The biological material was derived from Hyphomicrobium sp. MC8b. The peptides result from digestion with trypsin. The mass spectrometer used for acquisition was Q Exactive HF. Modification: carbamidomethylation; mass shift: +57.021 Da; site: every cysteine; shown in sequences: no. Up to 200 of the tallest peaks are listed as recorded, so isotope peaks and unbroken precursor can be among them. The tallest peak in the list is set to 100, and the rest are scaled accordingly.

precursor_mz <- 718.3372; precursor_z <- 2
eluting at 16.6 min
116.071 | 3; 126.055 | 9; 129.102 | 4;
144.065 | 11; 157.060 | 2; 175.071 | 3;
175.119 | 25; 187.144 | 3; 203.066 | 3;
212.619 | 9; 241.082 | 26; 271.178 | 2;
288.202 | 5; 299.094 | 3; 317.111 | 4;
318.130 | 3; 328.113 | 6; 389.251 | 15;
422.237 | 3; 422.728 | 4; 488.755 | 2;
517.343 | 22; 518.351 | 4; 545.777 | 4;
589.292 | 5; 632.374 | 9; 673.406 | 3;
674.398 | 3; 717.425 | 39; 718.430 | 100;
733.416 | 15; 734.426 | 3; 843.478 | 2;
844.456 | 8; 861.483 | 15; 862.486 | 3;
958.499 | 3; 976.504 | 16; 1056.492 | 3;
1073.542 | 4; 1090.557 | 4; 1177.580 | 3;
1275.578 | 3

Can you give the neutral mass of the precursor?
From (m/z − 1.00728) × 2 we get 1434.660 Da.

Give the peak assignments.
175.119 [y1], 288.202 [y2], 389.251 [y3], 517.343 [y4], 632.374 [y5], 733.416 [y6], 861.483 [y7], 976.504 [y8], 488.755 [y8^2+], 1090.557 [y9], 545.777 [y9^2+], 1177.580 [y10], 589.292 [y10^2+], 144.065 [b1], 271.178 [y2-17], 844.456 [y7-17], 422.237 [y7-18^2+], 422.728 [y7-17^2+], 958.499 [y8-18], 1275.578 [y11-17], 241.082 [b2-18], 328.113 [b3-18], 116.071 [a1], 318.130 [a3], 175.071 [int(DS-28)], 203.066 [int(DS)], 317.111 [int(DSN)], 518.351 [y4 iso1], 734.426 [y6 iso1], 862.486 [y7 iso1]

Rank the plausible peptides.
1. [Acetyl]-TDSNDQTDKTIR (99%)

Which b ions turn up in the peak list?
b1.

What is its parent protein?
Translation initiation factor IF-2 (infB, A0A1I7NTP5, Hyphomicrobium facile), residues 2 to 13; it is shared, with other genes numbering 1.